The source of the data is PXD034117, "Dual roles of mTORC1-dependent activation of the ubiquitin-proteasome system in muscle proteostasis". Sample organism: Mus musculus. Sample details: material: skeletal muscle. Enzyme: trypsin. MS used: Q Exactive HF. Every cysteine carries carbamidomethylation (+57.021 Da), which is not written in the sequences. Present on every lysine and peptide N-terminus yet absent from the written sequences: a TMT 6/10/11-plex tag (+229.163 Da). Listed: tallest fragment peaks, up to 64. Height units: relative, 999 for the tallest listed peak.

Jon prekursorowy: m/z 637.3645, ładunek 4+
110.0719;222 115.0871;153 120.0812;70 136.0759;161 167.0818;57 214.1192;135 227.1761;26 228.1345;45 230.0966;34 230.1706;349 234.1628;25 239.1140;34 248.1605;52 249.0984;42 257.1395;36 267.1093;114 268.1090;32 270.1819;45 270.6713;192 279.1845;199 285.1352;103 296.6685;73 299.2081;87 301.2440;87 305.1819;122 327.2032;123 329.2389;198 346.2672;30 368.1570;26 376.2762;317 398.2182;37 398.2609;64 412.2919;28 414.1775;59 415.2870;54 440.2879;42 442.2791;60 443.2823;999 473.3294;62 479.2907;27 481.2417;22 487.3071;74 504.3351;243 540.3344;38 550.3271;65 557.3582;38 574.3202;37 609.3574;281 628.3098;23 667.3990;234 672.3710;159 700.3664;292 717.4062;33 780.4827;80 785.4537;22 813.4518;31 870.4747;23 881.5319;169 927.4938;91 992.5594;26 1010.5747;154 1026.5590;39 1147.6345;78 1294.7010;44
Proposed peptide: VNPCIGGVILFHETLYQK
Confidence: 99%
Modifications: only the fixed ones; Elemental formula: C112[13C]8H190N26[15N]2O30S; Calculated monoisotopic mass: 2545.4132 Da; Explained intensity: 74%; Bond coverage: 16 of 17; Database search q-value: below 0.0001; Neutral mass: 2545.429 Da
Fragment ions: {"110.0719": "H immonium", "120.0812": "F immonium", "136.0759": "Y immonium", "214.1192": "internal-GGV", "227.1761": "internal-IL", "228.1345": "internal-IGG", "230.1706": "cleaved tag", "239.1140": "internal-HE-CO", "249.0984": "internal-HE-H2O", "257.1395": "internal-FH-CO", "267.1093": "internal-HE", "270.1819": "internal-GVI", "285.1352": "internal-FH", "301.2440": "a(1)", "327.2032": "internal-IGGV", "329.2389": "b(1)", "368.1570": "internal-HET", "376.2762": "y(1)", "398.2182": "internal-LFH", "414.1775": "internal-FHE", "415.2870": "a(2)", "443.2823": "b(2)", "481.2417": "internal-HETL", "487.3071": "y(2)-NH3", "504.3351": "y(2)", "540.3344": "b(3)", "574.3202": "y(7)++", "667.3990": "y(3)", "672.3710": "a(4)", "700.3664": "b(4)", "780.4827": "y(4)", "785.4537": "a(5)", "813.4518": "b(5)", "870.4747": "b(6)", "881.5319": "y(5)", "927.4938": "b(7)", "992.5594": "y(6)-H2O", "1010.5747": "y(6)", "1026.5590": "b(8)", "1147.6345": "y(7)", "1294.7010": "y(8)"}